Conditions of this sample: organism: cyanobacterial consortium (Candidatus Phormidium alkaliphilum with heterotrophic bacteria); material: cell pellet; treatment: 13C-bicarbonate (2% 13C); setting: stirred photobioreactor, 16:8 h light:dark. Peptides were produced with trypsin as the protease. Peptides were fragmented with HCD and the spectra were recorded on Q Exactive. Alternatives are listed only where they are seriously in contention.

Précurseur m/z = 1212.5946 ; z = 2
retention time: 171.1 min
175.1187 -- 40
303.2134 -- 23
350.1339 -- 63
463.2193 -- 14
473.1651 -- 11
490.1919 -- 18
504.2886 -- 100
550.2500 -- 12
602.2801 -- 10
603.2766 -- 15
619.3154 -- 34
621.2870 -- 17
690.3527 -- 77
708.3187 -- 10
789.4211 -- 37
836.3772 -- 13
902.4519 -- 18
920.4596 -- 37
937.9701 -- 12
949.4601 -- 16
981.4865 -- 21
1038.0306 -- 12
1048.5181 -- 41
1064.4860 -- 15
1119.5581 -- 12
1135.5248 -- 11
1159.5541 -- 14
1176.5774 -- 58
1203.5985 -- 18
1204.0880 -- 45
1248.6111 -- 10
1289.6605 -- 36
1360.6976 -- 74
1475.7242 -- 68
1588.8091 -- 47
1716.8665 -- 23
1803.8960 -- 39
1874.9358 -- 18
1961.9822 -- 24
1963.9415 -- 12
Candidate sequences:
1. GEYLSASQLDALQQMVADSNKR (prob. 0.99)
Elemental formula: C101H166N30O37S | Monoisotopic mass: 2423.1751 Da | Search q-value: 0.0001 | Observed mass: 2423.175 Da | Order not shown by the fragments: G1-E2, S19-N20
Peaks accounted for:
- 175.1187: y1
- 303.2134: y2
- 350.1339: b3
- 463.2193: b4
- 504.2886: y4
- 550.2500: b5
- 603.2766: b6-H2O
- 619.3154: y5
- 621.2870: b6
- 690.3527: y6
- 708.3187: b7
- 789.4211: y7
- 836.3772: b8
- 902.4519: y16++
- 920.4596: y8
- 937.9701: y17++
- 949.4601: b9
- 981.4865: y18++
- 1038.0306: y19++
- 1048.5181: y9
- 1064.4860: b10
- 1119.5581: y20++
- 1135.5248: b11
- 1159.5541: y10-NH3
- 1176.5774: y10
- 1203.5985: precursor-H2O++
- 1204.0880: precursor-NH3++
- 1248.6111: b12
- 1289.6605: y11
- 1360.6976: y12
- 1475.7242: y13
- 1588.8091: y14
- 1716.8665: y15
- 1803.8960: y16
- 1874.9358: y17
- 1961.9822: y18